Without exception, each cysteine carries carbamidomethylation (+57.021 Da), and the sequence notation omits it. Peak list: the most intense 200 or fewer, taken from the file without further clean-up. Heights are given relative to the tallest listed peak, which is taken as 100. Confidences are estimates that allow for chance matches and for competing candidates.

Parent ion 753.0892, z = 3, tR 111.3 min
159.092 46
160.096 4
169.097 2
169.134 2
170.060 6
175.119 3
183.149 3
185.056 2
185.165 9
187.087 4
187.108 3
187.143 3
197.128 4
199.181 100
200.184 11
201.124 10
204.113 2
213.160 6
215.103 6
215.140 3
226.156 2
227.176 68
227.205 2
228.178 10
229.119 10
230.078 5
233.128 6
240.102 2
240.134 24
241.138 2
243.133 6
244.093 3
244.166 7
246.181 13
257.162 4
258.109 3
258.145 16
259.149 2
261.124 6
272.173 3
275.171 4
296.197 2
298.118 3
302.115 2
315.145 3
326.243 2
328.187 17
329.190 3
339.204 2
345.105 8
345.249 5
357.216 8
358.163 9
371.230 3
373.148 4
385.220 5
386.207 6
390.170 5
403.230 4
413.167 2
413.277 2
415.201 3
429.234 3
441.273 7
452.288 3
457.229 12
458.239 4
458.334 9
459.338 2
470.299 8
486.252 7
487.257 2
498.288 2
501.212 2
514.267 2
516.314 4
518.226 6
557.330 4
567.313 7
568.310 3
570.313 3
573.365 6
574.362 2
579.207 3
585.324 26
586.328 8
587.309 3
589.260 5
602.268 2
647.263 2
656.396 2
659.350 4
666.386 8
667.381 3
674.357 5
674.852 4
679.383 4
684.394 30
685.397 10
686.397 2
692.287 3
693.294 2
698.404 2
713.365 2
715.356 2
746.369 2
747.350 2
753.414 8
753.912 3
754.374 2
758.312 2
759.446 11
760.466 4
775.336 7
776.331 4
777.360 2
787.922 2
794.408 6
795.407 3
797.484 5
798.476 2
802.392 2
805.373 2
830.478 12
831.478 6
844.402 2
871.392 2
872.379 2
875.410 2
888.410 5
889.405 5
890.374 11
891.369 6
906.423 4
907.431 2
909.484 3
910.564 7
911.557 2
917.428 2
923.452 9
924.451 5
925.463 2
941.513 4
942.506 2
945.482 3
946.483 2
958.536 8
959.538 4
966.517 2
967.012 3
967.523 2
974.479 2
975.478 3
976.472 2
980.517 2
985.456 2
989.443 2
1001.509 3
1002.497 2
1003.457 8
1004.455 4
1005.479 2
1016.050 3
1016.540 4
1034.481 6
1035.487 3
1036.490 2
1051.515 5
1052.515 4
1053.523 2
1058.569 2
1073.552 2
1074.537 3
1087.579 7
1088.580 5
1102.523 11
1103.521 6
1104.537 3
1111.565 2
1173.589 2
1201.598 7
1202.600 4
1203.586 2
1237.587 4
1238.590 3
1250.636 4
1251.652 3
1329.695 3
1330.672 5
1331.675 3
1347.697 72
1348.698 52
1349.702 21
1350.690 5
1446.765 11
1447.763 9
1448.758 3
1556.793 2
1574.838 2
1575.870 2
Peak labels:
mz,ion
159.092,W immonium
160.096,W immonium isotope
169.134,int VP-28
185.165,int LV-28
187.108,int VD-28
197.128,int VP
199.181,a2
200.184,a2 isotope
201.124,int DI-28
213.160,int LV
215.103,int VD
215.140,int IE-28
227.176,b2
228.178,b2 isotope
229.119,int DI
233.128,int PY-28
240.134,int EK-18
241.138,int EK-18 isotope
243.133,int IE
246.181,y2
258.109,int EQ
258.145,int EK
259.149,int EK isotope
261.124,int PY
302.115,int WD
326.243,b3
328.187,int LVD
329.190,int LVD isotope
339.204,int EKV-18
345.249,y3
357.216,int EKV
358.163,int DIE
371.230,int IEK
373.148,int AWD
413.277,a4
415.201,int WDL
441.273,b4
457.229,int VDIE
458.334,y4
459.338,y4 isotope
470.299,int IEKV
501.212,int QAWD
514.267,int WDLV
518.226,int PYEQ
573.365,y5
589.260,int PYEQA
674.357,y11^2
759.446,y6
830.478,y7
831.478,y7 isotope
910.564,b8
941.513,y8-17
958.536,y8
959.538,y8 isotope
966.517,y16^2
967.012,y16^2 isotope
967.523,y16^2 2nd isotope
1016.050,y17^2
1087.579,y9
1088.580,y9 isotope
1250.636,y10
1329.695,y11-18
1330.672,y11-17
1331.675,y11-17 isotope
1347.697,y11
1348.698,y11 isotope
1349.702,y11 2nd isotope
1446.765,y12
1447.763,y12 isotope
1448.758,y12 2nd isotope
Peptide call: ILVDIEKVPYEQAWDLVVK - high, 99%
Mods: none
Elemental formula: C107H169N23O30
Precursor mass error: +2.3 ppm
Share of listed intensity explained: 60%
Bonds covered: 14 of 18
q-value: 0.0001
Protein match: Alpha-1,4 glucan phosphorylase (100144545, B2CMB5)
Protein positions: 352-370
Measured neutral mass: 2256.246 Da
Order taken from the database: I5-K7, V18-K19
Likely co-fragmented peptide: YGDNELLTLWQEDYLQQK [z=3] - y2 275.171, y3 403.230, y4 516.314, b5 579.207, y5 679.383, b6 692.287, y6 794.408, b7 805.373, b8 906.423, y7 923.452, y9 1237.587

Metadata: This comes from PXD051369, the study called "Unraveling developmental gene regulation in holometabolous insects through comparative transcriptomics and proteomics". Taxon: Bombyx mori. The sample: material: whole animal; time: egg, freshly laid (white); stage: egg. Digest: trypsin. Acquired on Orbitrap Exploris 480 with HCD.